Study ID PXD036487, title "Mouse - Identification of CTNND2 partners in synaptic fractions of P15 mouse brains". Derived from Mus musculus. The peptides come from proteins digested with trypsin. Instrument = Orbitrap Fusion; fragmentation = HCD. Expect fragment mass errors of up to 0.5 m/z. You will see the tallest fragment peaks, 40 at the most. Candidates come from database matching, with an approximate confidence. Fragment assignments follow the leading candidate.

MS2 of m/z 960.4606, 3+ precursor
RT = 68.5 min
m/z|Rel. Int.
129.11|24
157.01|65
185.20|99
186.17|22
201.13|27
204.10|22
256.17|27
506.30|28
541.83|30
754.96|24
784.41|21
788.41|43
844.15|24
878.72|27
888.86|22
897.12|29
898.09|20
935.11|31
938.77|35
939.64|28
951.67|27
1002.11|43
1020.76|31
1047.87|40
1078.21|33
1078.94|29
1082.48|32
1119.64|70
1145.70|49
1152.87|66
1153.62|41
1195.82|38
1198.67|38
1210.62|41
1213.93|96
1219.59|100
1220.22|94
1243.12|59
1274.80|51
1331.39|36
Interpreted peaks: b9++ (506.30) | b10 +A (1082.48) | b10++ (541.83) | b14++ (754.96) | b24++ (1210.62) | b25++ +Q (1274.80) | b26++ +L (1331.39) | y2-H2O (201.13) | a1 (129.11)
Proposed sequence: RPSHEGYLAAPSLEGPGPDGDGQMQLVT
Estimated confidence: 60%
Alternative assignments: something else (40%)
Measured neutral mass: 2878.360 Da